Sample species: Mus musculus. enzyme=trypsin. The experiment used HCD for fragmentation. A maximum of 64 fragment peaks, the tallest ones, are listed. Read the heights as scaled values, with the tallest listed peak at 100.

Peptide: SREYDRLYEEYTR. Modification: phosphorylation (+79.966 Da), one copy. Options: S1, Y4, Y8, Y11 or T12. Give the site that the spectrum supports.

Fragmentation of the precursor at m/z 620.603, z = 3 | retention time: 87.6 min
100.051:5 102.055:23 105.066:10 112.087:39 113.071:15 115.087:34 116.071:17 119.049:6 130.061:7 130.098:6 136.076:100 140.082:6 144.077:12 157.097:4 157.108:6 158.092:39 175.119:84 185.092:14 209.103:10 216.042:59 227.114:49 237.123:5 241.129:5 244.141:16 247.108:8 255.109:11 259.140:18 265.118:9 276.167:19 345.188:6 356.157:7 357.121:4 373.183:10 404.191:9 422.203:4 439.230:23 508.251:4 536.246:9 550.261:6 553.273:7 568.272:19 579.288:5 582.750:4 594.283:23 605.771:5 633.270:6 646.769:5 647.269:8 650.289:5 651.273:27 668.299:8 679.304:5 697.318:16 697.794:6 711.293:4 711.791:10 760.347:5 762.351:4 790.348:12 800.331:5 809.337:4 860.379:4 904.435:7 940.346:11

The peptide is SREYDRLY[+79.9663]EEYTR, with the modification on Y8. Placement on Y8 fits y3 at 439.230, y4 at 568.272 and y5 at 697.318; placement on Y11 does not. Agreement with b6^2 at 404.191, b5 at 651.273 and y6 at 940.346 is found for Y8 but not for Y4. What is seen for y2 at 276.167, y3 at 439.230 and y4 at 568.272 fits Y8 and does not fit T12.

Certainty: 0.99
Explained peaks:
* 136.076 = Y immonium
* 175.119 = y1
* 216.042 = Y(ph) immonium
* 227.114 = b2-NH3
* 158.092 = y1-NH3
* 112.087 = R-NH3 immonium
* 651.273 = b5
* 102.055 = E immonium
* 439.230 = y3
* 568.272 = y4
* 276.167 = y2
* 259.140 = y2-NH3
* 244.141 = b2
* 697.318 = y5
* 790.348 = b6-NH3
* 940.346 = y6
* 373.183 = b3
* 404.191 = b6^2
* 265.118 = YT internal
* 536.246 = b4
* 647.269 = b9^2 M+1
* 247.108 = YT-H2O internal
* 356.157 = b3-NH3
* 550.261 = y4-H2O
* 345.188 = a3
* 157.108 = y1-H2O
* 679.304 = y5-H2O
* 646.769 = b9^2
* 237.123 = YT-CO internal
* 422.203 = y3-NH3
* 357.121 = LY[+79.9663] internal
* 711.293 = b10^2
* 508.251 = a4